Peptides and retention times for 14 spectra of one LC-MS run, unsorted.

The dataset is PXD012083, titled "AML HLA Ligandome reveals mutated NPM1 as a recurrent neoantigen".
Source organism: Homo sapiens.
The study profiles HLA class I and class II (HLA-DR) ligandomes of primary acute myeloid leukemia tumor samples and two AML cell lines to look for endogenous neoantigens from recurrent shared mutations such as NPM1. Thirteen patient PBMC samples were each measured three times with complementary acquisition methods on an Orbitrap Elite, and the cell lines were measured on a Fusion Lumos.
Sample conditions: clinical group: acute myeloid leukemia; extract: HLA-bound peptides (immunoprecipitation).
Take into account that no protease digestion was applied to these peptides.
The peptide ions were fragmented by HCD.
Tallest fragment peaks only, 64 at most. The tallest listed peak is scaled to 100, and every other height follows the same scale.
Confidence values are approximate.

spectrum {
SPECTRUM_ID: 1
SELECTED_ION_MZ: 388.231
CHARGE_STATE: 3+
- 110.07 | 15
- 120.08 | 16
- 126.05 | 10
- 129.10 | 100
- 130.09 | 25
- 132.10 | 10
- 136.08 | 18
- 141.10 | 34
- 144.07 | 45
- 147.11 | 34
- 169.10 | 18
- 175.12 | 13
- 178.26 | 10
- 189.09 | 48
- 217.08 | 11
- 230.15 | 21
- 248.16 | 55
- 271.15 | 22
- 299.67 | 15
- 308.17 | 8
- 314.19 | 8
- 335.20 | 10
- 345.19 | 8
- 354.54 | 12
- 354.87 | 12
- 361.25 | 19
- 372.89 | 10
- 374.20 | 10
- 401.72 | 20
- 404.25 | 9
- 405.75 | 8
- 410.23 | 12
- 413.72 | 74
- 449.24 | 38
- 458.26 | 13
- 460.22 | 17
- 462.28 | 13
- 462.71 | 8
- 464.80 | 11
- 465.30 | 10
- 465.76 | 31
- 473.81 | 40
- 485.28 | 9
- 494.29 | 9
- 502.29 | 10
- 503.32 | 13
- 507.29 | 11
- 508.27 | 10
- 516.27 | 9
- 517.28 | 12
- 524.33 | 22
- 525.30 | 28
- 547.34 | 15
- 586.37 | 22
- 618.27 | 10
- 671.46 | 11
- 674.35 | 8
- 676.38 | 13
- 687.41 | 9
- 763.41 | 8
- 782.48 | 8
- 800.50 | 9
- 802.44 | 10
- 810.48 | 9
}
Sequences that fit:
1. DTSRLTKITK | 99%
Fragment annotation:
147.11,y1
248.16,y2
361.25,y3
473.81,y8++
524.33,y9++
217.08,b2
460.22,b4
674.35,b6
802.44,b7
401.72,b7++
458.26,b8++
129.10,y1-H2O
130.09,y1-NH3
230.15,y2-H2O
464.80,y8-H2O++
465.30,y8-NH3++
189.09,a2
345.19,int(TSR)
tR = 27.2 min

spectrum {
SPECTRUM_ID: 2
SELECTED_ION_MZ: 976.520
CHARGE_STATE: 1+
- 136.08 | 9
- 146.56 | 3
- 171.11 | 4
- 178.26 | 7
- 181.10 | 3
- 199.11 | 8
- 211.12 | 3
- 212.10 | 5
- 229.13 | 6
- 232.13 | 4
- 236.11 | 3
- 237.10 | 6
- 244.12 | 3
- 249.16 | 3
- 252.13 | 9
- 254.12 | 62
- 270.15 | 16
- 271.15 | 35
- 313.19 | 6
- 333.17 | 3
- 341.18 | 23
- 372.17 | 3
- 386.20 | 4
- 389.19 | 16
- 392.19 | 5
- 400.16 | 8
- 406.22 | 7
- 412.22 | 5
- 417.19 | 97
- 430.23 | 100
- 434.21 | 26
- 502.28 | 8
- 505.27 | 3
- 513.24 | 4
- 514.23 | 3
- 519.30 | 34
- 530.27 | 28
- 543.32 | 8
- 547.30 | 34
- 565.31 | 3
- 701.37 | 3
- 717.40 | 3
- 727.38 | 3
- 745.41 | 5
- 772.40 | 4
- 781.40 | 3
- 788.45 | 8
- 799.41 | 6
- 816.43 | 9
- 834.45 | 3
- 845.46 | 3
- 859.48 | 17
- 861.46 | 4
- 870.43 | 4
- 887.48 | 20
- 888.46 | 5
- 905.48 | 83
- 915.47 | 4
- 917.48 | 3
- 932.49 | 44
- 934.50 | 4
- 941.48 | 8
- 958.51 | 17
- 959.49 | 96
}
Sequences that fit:
1. NRYIPTAAA | 99%
Fragment annotation:
232.13,y3
333.17,y4
430.23,y5
543.32,y6
271.15,b2
434.21,b3
547.30,b4
745.41,b6
816.43,b7
887.48,b8
412.22,y5-H2O
845.46,y8-NH3
530.27,b4-NH3
727.38,b6-H2O
799.41,b7-NH3
870.43,b8-NH3
406.22,a3
519.30,a4
717.40,a6
859.48,a8
958.51,precursor-H2O
959.49,precursor-NH3
171.11,int(PT-CO)
181.10,int(PT-H2O)
199.11,int(PT)
252.13,int(PTA-H2O)
270.15,int(PTA)
341.18,int(PTAA)
136.08,imm. Y
tR = 44.9 min

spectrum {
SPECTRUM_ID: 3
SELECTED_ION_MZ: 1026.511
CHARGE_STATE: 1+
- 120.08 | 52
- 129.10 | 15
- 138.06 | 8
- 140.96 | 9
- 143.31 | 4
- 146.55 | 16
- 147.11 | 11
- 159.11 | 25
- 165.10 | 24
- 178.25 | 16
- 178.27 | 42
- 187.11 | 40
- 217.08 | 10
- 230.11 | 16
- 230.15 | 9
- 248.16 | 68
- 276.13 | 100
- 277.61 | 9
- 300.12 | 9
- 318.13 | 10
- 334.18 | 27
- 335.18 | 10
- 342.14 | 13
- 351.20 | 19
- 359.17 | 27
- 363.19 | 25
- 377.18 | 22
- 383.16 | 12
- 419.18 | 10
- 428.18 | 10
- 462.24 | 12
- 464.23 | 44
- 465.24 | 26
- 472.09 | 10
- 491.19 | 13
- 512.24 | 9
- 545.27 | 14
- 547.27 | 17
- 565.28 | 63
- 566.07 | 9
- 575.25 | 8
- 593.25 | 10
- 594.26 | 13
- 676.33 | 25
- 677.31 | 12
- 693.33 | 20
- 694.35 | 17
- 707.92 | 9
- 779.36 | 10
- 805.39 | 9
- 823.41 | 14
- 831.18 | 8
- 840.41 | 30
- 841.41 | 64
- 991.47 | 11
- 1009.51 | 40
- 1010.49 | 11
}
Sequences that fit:
1. SVFQTTDTK | 99%
Fragment annotation:
147.11,y1
248.16,y2
363.19,y3
464.23,y4
565.28,y5
693.33,y6
840.41,y7
187.11,b2
334.18,b3
462.24,b4
779.36,b7
129.10,y1-H2O
230.15,y2-H2O
547.27,y5-H2O
676.33,y6-NH3
545.27,b5-H2O
159.11,a2
217.08,int(TD)
230.11,int(QT)
276.13,int(FQ)
300.12,int(TTD-H2O)
318.13,int(TTD)
359.17,int(FQT-H2O)
377.18,int(FQT)
419.18,int(TTDT)
120.08,imm. F
tR = 36.5 min

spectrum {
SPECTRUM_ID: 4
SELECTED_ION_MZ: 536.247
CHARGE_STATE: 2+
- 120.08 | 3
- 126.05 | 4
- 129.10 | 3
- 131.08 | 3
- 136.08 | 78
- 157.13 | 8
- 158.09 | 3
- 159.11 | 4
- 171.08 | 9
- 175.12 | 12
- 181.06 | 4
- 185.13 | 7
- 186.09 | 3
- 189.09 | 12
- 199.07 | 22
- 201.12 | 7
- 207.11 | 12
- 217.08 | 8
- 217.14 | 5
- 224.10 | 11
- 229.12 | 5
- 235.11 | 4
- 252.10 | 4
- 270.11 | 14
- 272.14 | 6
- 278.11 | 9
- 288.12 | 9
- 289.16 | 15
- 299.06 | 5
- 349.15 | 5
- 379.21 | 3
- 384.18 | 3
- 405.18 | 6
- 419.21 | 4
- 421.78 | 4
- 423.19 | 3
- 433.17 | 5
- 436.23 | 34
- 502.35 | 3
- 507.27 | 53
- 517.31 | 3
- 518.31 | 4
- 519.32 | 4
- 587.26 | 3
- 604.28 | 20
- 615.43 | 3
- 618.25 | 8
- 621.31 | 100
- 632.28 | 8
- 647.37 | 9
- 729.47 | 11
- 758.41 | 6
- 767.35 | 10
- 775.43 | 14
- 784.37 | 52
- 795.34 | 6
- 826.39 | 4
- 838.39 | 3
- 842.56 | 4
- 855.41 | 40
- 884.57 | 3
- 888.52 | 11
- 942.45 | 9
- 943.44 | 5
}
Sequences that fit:
1. ESAYNAFNR | 99%
Fragment annotation:
175.12,y1
289.16,y2
436.23,y3
507.27,y4
621.31,y5
784.37,y6
855.41,y7
942.45,y8
217.08,b2
288.12,b3
158.09,y1-NH3
272.14,y2-NH3
419.21,y3-NH3
604.28,y5-NH3
767.35,y6-NH3
384.18,y6-NH3++
838.39,y7-NH3
199.07,b2-H2O
270.11,b3-H2O
433.17,b4-H2O
618.25,b6-H2O
189.09,a2
186.09,int(NA)
207.11,int(AY-CO)
235.11,int(AY)
278.11,int(YN)
349.15,int(AYN)
120.08,imm. F
136.08,imm. Y
tR = 45.3 min

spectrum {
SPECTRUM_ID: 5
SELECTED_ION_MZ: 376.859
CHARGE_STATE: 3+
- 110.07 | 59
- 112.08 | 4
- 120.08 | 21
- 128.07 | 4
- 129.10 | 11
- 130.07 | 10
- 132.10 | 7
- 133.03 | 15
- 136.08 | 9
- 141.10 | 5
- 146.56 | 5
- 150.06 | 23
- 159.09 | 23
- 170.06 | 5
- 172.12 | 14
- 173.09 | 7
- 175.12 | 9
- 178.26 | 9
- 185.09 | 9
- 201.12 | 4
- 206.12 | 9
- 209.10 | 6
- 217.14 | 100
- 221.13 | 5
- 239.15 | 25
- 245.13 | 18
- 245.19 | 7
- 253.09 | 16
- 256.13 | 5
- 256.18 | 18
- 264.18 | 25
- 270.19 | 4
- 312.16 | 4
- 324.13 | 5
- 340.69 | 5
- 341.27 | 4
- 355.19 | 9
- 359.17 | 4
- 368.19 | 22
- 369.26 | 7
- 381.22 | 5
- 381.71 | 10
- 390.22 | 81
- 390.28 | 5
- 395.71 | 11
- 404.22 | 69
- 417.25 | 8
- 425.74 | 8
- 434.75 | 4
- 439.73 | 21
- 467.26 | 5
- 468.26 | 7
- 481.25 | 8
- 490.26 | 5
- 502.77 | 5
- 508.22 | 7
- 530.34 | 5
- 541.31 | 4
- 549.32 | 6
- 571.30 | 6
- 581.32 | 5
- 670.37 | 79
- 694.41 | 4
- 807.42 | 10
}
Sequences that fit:
1. VRLWDHATM | 99%
Fragment annotation:
150.06,y1
256.18,b2
369.26,b3
670.37,b5
807.42,b6
404.22,b6++
439.73,b7++
490.26,b8++
239.15,b2-NH3
120.08,b2-NH3++
481.25,b8-H2O++
341.27,a3
324.13,int(DHA)
571.30,int(RLWD)
110.07,imm. H
159.09,imm. W
tR = 60.0 min

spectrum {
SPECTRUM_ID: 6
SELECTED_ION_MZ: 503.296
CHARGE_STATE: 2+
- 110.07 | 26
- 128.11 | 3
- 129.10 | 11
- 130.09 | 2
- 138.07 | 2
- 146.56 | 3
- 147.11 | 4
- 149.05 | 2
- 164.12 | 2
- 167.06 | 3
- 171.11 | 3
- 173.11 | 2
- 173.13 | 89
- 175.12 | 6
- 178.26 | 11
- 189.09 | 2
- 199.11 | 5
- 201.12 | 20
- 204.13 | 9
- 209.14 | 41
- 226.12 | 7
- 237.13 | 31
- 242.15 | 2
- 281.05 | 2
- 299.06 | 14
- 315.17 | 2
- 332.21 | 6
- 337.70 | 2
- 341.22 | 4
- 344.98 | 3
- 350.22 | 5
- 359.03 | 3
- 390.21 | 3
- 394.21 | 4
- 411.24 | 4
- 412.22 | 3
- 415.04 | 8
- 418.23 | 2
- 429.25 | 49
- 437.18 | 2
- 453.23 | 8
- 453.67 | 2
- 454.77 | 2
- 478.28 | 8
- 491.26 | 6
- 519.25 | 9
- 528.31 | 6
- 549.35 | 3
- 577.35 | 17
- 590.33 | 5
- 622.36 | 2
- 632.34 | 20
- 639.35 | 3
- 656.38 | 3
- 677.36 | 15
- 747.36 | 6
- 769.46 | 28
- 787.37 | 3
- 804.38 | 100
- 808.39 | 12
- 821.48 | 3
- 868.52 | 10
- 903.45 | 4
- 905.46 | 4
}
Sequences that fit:
1. HVIQVPQGK | 99%
Fragment annotation:
147.11,y1
204.13,y2
429.25,y4
528.31,y5
656.38,y6
769.46,y7
868.52,y8
237.13,b2
350.22,b3
478.28,b4
577.35,b5
337.70,b6++
129.10,y1-H2O
130.09,y1-NH3
315.17,y3-NH3
411.24,y4-H2O
412.22,y4-NH3
639.35,y6-NH3
332.21,b3-H2O
209.14,a2
549.35,a5
341.22,int(VIQ)
110.07,imm. H
Likely interfering peptide: TVGDINTER (2+), giving y1 175.12, b2 201.12, y4 519.25, y5 632.34, y6 747.36, y7 804.38, y8 903.45
tR = 30.9 min

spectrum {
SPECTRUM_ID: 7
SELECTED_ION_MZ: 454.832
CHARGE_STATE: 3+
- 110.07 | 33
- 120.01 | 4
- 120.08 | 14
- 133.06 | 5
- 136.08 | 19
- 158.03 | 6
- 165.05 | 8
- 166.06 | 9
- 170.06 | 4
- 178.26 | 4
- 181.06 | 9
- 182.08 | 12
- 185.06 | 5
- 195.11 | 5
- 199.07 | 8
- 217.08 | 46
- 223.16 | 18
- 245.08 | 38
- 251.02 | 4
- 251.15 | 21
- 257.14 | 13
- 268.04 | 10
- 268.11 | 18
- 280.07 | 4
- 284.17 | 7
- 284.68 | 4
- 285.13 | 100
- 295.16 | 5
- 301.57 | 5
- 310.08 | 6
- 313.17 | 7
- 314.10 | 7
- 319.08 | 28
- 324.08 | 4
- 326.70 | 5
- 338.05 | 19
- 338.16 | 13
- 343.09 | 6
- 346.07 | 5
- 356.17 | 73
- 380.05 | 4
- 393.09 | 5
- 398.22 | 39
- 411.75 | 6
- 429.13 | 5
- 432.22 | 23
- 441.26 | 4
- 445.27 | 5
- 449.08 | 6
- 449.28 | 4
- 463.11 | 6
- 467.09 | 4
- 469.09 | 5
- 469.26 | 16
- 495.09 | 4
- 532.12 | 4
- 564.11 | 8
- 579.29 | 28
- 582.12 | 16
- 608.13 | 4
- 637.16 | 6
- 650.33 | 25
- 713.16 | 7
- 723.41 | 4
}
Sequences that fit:
1. CDECDM[Oxidation]AFHIY | 99%
Fragment annotation:
182.08,y1
295.16,y2
432.22,y3
579.29,y4
650.33,y5
713.16,b6
110.07,imm. H
120.08,imm. F
136.08,imm. Y
tR = 78.6 min

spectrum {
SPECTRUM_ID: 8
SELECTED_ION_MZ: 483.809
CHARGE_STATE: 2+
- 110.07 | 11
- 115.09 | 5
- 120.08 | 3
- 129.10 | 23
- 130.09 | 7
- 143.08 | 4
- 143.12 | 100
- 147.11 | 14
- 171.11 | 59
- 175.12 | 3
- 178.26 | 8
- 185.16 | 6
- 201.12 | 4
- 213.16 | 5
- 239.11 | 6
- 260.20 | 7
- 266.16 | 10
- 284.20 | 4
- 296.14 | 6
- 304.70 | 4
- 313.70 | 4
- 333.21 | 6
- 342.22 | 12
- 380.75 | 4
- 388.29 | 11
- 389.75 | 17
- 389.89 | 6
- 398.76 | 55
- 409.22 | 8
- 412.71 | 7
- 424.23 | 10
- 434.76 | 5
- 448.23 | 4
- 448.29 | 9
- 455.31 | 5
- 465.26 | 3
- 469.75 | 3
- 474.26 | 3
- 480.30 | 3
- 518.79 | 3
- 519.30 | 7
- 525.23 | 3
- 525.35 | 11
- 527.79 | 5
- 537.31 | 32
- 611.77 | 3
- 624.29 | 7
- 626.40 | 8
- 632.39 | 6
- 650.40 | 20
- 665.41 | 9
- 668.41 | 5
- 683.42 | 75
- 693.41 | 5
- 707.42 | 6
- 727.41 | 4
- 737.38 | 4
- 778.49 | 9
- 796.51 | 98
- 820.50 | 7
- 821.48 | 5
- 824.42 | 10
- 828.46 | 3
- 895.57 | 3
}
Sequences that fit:
1. AVLGTHKLK | 99%
Fragment annotation:
147.11,y1
260.20,y2
388.29,y3
525.35,y4
626.40,y5
313.70,y5++
683.42,y6
342.22,y6++
796.51,y7
398.76,y7++
895.57,y8
448.29,y8++
171.11,b2
284.20,b3
707.42,b7
820.50,b8
129.10,y1-H2O
130.09,y1-NH3
304.70,y5-H2O++
665.41,y6-H2O
333.21,y6-H2O++
778.49,y7-H2O
389.75,y7-H2O++
143.12,a2
185.16,int(VL-CO)
213.16,int(VL)
239.11,int(TH)
266.16,int(HK)
296.14,int(GTH)
409.22,int(LGTH)
424.23,int(GTHK)
480.30,int(THKL)
110.07,imm. H
tR = 21.1 min

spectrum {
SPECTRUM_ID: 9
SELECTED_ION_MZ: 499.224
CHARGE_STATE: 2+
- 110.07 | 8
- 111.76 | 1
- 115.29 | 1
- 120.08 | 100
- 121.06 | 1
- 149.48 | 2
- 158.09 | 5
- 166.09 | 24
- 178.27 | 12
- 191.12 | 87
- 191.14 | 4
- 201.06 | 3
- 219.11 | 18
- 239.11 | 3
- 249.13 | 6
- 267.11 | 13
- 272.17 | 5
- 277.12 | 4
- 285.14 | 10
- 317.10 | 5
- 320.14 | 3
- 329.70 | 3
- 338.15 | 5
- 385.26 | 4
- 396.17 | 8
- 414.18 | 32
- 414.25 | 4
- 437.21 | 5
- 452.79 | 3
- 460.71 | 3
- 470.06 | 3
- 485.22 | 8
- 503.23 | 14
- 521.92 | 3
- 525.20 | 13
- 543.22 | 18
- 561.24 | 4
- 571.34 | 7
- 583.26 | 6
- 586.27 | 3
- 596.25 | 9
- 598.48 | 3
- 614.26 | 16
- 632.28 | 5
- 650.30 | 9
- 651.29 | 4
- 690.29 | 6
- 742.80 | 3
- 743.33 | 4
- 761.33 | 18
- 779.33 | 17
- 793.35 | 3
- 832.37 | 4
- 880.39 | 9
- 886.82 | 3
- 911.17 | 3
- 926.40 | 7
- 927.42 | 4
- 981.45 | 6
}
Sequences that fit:
1. AFEFHEAF | 99%
Fragment annotation:
166.09,y1
503.23,y4
650.30,y5
779.33,y6
926.40,y7
219.11,b2
632.28,b5
761.33,b6
832.37,b7
485.22,y4-H2O
191.12,a2
239.11,int(HE-CO)
249.13,int(FE-CO)
267.11,int(HE)
277.12,int(FE)
285.14,int(FH)
338.15,int(HEA)
396.17,int(EFH-H2O)
414.18,int(EFH)
543.22,int(EFHE)
561.24,int(FEFH)
110.07,imm. H
120.08,imm. F
tR = 79.1 min

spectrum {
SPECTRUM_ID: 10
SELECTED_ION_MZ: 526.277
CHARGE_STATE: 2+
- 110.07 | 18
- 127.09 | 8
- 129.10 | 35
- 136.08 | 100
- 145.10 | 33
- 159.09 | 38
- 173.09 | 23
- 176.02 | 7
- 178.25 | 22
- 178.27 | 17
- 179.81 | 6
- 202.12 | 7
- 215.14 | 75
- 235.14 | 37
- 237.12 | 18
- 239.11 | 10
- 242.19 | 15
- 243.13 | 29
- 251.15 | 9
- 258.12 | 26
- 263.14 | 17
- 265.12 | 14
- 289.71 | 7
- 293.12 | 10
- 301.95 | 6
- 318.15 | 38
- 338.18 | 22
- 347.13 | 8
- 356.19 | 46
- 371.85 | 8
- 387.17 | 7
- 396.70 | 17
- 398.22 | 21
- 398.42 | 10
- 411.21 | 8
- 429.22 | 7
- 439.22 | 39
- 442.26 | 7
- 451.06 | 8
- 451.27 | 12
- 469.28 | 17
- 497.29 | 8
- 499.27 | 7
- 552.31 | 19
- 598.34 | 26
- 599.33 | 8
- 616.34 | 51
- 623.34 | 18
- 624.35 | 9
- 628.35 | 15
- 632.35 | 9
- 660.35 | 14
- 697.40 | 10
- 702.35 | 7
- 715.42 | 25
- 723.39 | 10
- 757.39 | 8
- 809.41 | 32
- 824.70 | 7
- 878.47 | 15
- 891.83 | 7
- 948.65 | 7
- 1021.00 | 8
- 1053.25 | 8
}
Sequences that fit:
1. LEWAIKEY | 95%
Fragment annotation:
439.22,y3
552.31,y4
623.34,y5
809.41,y6
243.13,b2
429.22,b3
293.12,y2-H2O
396.70,y6-NH3++
411.21,b3-H2O
215.14,a2
387.17,int(EWA)
442.26,int(AIKE)
136.08,imm. Y
159.09,imm. W
Likely interfering peptide: ATYVFLHTV (2+), giving b2 173.09, y3 356.19, y4 469.28, y5 616.34, y6 715.42, y7 878.47
tR = 78.0 min

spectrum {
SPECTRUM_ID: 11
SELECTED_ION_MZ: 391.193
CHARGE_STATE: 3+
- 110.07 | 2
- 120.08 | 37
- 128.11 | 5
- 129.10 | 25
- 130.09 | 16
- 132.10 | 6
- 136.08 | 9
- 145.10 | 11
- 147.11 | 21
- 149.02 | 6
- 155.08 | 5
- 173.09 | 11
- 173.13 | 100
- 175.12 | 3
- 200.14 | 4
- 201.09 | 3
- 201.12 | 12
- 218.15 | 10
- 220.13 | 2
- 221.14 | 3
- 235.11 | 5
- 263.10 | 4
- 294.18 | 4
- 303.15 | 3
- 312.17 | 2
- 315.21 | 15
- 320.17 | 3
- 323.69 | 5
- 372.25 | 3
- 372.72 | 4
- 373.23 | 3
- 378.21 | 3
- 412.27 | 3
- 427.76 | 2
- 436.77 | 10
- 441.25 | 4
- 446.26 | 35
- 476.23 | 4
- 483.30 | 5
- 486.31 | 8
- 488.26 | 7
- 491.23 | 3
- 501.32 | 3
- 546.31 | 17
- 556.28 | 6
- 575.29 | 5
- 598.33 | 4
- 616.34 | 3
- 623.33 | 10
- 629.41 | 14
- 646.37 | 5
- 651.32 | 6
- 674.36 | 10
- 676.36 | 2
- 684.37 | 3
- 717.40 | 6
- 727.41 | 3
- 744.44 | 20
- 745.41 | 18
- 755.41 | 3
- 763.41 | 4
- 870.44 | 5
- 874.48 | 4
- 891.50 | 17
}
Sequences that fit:
1. TAEDAKDFFK | 99%
Fragment annotation:
147.11,y1
294.18,y2
441.25,y3
556.28,y4
684.37,y5
755.41,y6
378.21,y6++
870.44,y7
173.09,b2
129.10,y1-H2O
130.09,y1-NH3
491.23,y8-H2O++
155.08,b2-H2O
145.10,a2
120.08,imm. F
tR = 52.7 min

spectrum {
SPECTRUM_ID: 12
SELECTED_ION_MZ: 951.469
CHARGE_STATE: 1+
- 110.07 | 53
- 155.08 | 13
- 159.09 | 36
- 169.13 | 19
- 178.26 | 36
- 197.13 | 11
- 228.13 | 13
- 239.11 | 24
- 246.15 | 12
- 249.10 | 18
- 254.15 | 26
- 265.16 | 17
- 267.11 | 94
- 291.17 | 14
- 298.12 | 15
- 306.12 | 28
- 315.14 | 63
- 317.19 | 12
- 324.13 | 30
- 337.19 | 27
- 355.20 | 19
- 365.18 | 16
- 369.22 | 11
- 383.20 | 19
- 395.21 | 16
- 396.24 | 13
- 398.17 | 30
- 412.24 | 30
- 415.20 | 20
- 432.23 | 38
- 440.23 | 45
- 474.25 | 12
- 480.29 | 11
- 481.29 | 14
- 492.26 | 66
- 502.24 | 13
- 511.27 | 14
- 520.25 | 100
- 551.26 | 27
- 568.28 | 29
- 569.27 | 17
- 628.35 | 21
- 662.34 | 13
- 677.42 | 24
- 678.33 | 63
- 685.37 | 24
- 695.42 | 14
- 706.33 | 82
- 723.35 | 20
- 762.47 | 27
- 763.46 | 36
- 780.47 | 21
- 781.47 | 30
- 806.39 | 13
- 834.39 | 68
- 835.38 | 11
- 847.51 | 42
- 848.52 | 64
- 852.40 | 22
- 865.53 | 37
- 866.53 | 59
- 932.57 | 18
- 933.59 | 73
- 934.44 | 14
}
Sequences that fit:
1. HEGPVWQV | 99%
Fragment annotation:
246.15,y2
432.23,y3
628.35,y5
685.37,y6
267.11,b2
324.13,b3
520.25,b5
706.33,b6
834.39,b7
228.13,y2-H2O
502.24,b5-H2O
239.11,a2
492.26,a5
806.39,a7
934.44,precursor-NH3
254.15,int(GPV)
440.23,int(GPVW)
511.27,int(PVWQ)
110.07,imm. H
159.09,imm. W
tR = 65.6 min

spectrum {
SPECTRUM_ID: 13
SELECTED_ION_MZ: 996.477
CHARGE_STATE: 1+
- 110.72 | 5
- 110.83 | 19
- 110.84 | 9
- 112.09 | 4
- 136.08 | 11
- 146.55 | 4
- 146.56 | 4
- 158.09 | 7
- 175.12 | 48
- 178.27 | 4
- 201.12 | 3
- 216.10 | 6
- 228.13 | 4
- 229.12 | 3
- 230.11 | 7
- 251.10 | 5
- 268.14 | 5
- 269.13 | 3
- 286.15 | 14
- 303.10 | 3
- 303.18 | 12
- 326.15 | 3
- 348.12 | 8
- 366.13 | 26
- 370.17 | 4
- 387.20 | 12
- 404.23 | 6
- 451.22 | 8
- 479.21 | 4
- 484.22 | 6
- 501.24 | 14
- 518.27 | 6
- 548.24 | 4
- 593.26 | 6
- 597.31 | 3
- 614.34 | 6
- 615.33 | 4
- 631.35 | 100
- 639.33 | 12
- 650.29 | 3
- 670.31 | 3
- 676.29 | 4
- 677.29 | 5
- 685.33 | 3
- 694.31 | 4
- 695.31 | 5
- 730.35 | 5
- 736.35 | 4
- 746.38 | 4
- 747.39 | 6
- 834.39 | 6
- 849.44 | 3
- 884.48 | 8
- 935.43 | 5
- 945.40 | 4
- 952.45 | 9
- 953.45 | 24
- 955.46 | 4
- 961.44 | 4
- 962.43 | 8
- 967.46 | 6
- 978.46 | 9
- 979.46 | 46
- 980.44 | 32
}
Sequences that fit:
1. YSDLNTQR | 99%
Fragment annotation:
175.12,y1
303.18,y2
404.23,y3
518.27,y4
631.35,y5
746.38,y6
251.10,b2
366.13,b3
479.21,b4
593.26,b5
694.31,b6
501.24,y4-NH3
676.29,b6-H2O
451.22,a4
978.46,precursor-H2O
979.46,precursor-NH3
201.12,int(DL-CO)
216.10,int(NT)
228.13,int(LN)
229.12,int(DL)
230.11,int(TQ)
112.09,imm. R-NH3
136.08,imm. Y
tR = 52.2 min

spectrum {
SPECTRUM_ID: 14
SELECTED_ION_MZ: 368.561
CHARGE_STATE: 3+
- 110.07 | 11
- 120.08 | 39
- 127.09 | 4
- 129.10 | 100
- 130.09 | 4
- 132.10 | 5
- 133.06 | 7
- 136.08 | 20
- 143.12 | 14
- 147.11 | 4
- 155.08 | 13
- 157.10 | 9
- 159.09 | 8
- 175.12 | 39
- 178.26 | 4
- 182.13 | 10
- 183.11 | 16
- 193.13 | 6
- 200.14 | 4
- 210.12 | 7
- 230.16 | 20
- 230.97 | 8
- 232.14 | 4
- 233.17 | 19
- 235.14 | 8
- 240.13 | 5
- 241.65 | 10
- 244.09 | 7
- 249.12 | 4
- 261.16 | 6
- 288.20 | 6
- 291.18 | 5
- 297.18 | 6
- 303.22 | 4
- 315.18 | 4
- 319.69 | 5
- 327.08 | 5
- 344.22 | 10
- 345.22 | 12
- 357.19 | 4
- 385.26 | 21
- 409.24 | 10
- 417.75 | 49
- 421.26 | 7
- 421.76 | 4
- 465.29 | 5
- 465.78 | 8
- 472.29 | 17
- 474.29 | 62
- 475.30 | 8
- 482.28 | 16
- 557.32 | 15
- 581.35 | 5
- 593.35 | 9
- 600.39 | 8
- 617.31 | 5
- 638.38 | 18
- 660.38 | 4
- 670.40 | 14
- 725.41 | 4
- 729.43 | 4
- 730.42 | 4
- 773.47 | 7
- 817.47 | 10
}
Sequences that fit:
1. GVIFIDRKR | 99%
Fragment annotation:
175.12,y1
303.22,y2
230.16,y3++
344.22,y5++
417.75,y6++
474.29,y7++
157.10,b2
465.29,b8++
557.32,y4-NH3
670.40,y5-NH3
817.47,y6-NH3
409.24,y6-NH3++
465.78,y7-NH3++
129.10,a2
233.17,int(IF-CO)
261.16,int(IF)
120.08,imm. F
tR = 40.9 min